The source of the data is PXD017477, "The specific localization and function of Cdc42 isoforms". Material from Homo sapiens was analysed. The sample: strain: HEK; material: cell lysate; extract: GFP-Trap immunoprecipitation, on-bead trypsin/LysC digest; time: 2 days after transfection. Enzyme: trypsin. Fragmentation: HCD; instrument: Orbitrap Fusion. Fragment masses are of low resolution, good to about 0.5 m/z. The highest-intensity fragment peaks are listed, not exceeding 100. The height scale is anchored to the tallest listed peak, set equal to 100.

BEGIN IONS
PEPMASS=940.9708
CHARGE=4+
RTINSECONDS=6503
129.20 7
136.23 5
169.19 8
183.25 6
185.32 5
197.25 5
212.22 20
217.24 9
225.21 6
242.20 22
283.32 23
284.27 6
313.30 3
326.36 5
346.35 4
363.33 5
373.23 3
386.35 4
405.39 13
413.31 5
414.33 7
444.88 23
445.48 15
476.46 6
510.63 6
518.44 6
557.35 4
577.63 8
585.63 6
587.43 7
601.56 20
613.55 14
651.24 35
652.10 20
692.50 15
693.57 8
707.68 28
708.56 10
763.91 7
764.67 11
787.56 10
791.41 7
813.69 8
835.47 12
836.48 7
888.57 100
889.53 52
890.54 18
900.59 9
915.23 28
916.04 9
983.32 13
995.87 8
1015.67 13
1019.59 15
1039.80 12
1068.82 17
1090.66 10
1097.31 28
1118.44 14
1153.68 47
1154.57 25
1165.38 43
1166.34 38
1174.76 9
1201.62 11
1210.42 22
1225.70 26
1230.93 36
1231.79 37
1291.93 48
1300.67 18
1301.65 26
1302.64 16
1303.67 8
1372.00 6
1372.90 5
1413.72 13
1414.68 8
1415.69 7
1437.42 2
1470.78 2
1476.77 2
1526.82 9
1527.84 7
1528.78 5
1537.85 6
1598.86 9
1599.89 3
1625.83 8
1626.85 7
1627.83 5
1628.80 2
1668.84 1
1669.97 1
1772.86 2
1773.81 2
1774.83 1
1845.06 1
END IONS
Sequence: MLQEDELRDAVLLVFANKQDMPNAMPVSELTDK, probability 0.99
Chemical formula: C162H266N42O54S3
Calculated mass: 3759.8522 Da
Precursor error: +0.5 ppm
Explained intensity: 47%
Protein match: ADP-ribosylation factor 5 (ARF5, P84085)
Neutral mass: 3759.854 Da
Residues whose order the peaks leave open: M1-Q3, E4-R8, D9-A10, A16-D20, P22-N23, S28-E29, T31-K33
Peak assignments: y3 363.33; y4 476.46; y6 692.50; y7 791.41; y8 888.57; y8(2+) 444.88; y9 1019.59; y10 1090.66; y12 1301.65; y19(2+) 1068.82; y20(2+) 1118.44; y21(2+) 1174.76; b3 373.23; b8 1015.67; b10 1201.62; b10(2+) 601.56; b11 1300.67; b12 1413.72; b12(2+) 707.68; b13 1526.82; b13(2+) 763.91; b14 1625.83; b14(2+) 813.69; b15 1772.86; b20(2+) 1165.38; b21(2+) 1230.93; b24(2+) 1372.00; b25(2+) 1437.42; y1-H2O 129.20; y5-H2O 587.43; b26-H2O(2+) 1476.77; a2 217.24; b11(2+) or y12(2+) 651.24; y6 isotope 693.57; y8 isotope 889.53; y12 isotope 1302.64; b12 isotope 1414.68; b13 isotope 1527.84; b14 isotope 1626.85; b15 isotope 1773.81